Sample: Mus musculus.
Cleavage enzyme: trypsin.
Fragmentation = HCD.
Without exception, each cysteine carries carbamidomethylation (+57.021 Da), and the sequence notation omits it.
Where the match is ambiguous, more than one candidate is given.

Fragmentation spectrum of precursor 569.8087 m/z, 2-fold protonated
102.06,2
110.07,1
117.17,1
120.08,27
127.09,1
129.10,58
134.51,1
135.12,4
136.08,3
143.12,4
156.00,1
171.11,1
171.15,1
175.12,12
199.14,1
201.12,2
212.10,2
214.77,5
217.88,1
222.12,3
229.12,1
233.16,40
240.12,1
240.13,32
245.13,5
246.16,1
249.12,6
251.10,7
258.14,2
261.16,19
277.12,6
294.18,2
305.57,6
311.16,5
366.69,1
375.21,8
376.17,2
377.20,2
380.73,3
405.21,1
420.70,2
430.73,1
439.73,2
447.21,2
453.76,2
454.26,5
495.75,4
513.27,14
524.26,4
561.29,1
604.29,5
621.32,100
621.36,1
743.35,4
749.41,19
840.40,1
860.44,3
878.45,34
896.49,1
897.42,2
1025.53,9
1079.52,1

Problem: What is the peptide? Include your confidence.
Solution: IFEKPFMAR
Probability correct: 99%

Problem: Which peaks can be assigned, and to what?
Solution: {"175.12": "y1", "246.16": "y2", "377.20": "y3", "524.26": "y4", "621.32": "y5", "311.16": "y5++", "749.41": "y6", "375.21": "y6++", "878.45": "y7", "439.73": "y7++", "1025.53": "y8", "513.27": "y8++", "261.16": "b2", "604.29": "y5-NH3", "366.69": "y6-NH3++", "430.73": "y7-H2O++", "233.16": "a2", "240.13": "int(EK-H2O)", "245.13": "int(PF)", "249.12": "int(FE-CO)", "258.14": "int(EK)", "277.12": "int(FE)", "376.17": "int(PFM)", "405.21": "int(FEK)", "447.21": "int(PFMA)", "102.06": "Imm-E", "120.08": "Imm-F"}

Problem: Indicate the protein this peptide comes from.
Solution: Lactadherin (Mfge8, P21956), residues 433 to 441.

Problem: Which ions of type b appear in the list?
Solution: b2.